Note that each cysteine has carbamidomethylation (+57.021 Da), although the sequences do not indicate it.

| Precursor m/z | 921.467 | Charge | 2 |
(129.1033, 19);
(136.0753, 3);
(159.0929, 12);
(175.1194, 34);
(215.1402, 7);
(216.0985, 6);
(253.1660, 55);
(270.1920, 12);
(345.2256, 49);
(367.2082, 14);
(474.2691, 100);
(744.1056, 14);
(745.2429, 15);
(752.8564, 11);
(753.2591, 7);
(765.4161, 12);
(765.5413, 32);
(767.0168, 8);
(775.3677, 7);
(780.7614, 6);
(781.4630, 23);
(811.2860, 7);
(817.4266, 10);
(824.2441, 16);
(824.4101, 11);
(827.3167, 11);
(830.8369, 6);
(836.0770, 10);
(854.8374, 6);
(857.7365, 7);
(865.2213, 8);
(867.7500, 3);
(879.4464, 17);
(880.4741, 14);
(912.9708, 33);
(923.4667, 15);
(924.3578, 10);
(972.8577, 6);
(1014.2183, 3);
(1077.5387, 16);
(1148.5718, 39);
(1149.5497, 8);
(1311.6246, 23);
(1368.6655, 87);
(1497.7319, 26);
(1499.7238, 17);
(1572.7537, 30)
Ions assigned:
* 175.1194 = y(1)
* 345.2256 = y(3)
* 474.2691 = y(4)
* 1077.5387 = y(9)
* 1148.5718 = y(10)
* 1311.6246 = y(11)
* 1572.7537 = y(13)
* 270.1920 = b(2)
* 765.4161 = b(6)
* 879.4464 = b(7)
* 1368.6655 = b(11)
* 1497.7319 = b(12)
* 253.1660 = b(2)-NH3
* 367.2082 = b(3)-NH3
* 912.9708 = p-NH3(2+)
* 136.0753 = immonium Y
Candidates, best first:
- IRNFYANFQVDEIGR (0.99)
Modified residues: none; Formula: C83H124N24O24; Theoretical neutral mass: 1840.9220 Da; Share of listed intensity explained: 62%; Neutral mass: 1840.919 Da; Residues the ladder does not order: I1-R2, N3-F4, F8-D11, I13-G14

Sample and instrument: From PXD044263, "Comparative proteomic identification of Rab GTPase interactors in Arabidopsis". Species sampled: Arabidopsis thaliana. Enzyme used for proteolysis: trypsin. Acquired on Q Exactive.